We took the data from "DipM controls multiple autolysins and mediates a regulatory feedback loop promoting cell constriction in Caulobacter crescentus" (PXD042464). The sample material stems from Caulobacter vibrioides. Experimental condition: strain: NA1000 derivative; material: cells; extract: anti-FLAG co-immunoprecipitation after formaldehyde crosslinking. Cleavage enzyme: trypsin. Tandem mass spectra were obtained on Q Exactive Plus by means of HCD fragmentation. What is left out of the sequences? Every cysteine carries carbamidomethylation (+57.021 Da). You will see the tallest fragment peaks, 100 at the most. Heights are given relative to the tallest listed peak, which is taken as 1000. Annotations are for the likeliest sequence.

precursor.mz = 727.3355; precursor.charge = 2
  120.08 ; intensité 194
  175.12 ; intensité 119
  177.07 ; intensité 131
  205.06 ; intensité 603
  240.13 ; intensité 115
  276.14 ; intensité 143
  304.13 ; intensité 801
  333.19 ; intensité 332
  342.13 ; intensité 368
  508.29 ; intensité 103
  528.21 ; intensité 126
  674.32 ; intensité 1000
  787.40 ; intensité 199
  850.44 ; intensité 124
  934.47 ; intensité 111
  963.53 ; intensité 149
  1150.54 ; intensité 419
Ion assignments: 333.19 [y2+], 674.32 [y5+], 787.40 [y6+], 934.47 [y7+], 1150.54 [y9+], 205.06 [b2+], 304.13 [b3+], 240.13 [b3-CH4SO+], 177.07 [a2+], 276.14 [a3+], 342.13 [internal PED], 528.21 [internal PEDW], 120.08 [F immonium]
Proposed peptides:
1. M[+15.9949]GVSEFLPEDWK, 0.99
Modifications: oxidation on M1 | Elemental formula: C66H96N14O21S | Calculated monoisotopic mass: 1452.6595 Da | Precursor error: -2.1 ppm | Explained intensity: 90% | Backbone bonds with an ion: 6 of 11 | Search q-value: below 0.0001 | Protein match: Fumarylacetoacetate hydrolase family protein (xylX, A0A0H3C4T2) | Location: 1-12 | Organism: Caulobacter vibrioides